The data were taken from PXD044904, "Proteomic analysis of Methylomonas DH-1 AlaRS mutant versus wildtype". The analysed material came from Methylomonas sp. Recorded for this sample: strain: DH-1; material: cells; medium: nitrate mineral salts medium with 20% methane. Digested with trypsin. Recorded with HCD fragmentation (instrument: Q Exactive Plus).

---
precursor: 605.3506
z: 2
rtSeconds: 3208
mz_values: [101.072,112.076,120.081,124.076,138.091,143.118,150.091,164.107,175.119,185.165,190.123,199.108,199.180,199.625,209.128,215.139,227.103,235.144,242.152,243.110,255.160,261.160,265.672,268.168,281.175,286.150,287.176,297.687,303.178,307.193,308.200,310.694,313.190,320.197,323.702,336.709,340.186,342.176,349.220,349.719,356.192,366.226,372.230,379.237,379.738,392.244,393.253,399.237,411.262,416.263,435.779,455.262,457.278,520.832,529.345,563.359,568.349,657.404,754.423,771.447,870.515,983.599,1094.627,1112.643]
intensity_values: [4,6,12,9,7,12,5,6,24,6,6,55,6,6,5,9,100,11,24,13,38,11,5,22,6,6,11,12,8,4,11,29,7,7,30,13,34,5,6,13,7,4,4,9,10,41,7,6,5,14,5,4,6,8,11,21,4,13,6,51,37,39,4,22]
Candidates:
1. PELVNQILQR, probability 0.99
Modifications: none; Elemental formula: C53H92N16O16; Error: -0.9 ppm; Bonds covered: 9 of 9; Measured neutral mass: 1208.687 Da; Order not fixed by the main ion series: none
Fragment assignments: 175.119 y1; 303.178 y2; 416.263 y3; 529.345 y4; 657.404 y5; 771.447 y6; 870.515 y7; 983.599 y8; 1112.643 y9; 227.103 b2; 340.186 b3; 286.150 y2-NH3; 399.237 y3-NH3; 754.423 y6-NH3; 1094.627 y9-H2O; 199.108 a2; 242.152 internal QI; 243.110 internal NQ; 342.176 internal VNQ; 356.192 internal NQI; 455.262 internal LVNQ; 101.072 immonium Q